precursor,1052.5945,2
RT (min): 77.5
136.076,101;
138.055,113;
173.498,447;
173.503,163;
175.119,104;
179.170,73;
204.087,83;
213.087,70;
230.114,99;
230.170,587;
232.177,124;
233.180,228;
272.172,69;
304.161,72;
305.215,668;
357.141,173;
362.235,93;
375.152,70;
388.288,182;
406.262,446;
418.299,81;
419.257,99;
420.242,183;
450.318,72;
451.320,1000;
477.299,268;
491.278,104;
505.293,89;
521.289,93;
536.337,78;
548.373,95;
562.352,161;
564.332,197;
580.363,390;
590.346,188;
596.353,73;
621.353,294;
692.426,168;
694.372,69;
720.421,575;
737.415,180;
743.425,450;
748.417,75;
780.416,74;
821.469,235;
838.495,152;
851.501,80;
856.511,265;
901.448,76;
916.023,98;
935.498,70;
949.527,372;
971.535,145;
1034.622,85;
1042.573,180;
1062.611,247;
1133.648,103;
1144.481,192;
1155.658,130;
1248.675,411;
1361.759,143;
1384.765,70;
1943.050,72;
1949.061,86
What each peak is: 451.32 = y1 | 580.36 = y2 | 743.43 = y3 | 856.51 = y4 | 971.54 = y5 | 1042.57 = y6 | 1155.66 = y7 | 1384.77 = y9 | 406.26 = b1 | 477.30 = b2 | 564.33 = b3 | 621.35 = b4 | 720.42 = b5 | 821.47 = b6 | 949.53 = b7 | 1062.61 = b8 | 1133.65 = b9 | 1248.68 = b10 | 1361.76 = b11 | 562.35 = y2-H2O | 838.50 = y4-H2O | 536.34 = a3 | 692.43 = a5 | 1034.62 = a8 | 230.11 = internal-TQ | 136.08 = Y immonium | 305.22 = whole tag
Ranked matches:
#1 [TMTpro]-TASGVTQLADIYEK[TMTpro]	99%
Theoretical neutral mass: 2103.1709 Da; Mass error: +1.7 ppm; Backbone bonds with an ion: 13 of 13

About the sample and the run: Derived from Rattus norvegicus. Recorded for this sample: material: whole brain. The sample was digested using trypsin. Spectra were recorded on Orbitrap Fusion using HCD fragmentation.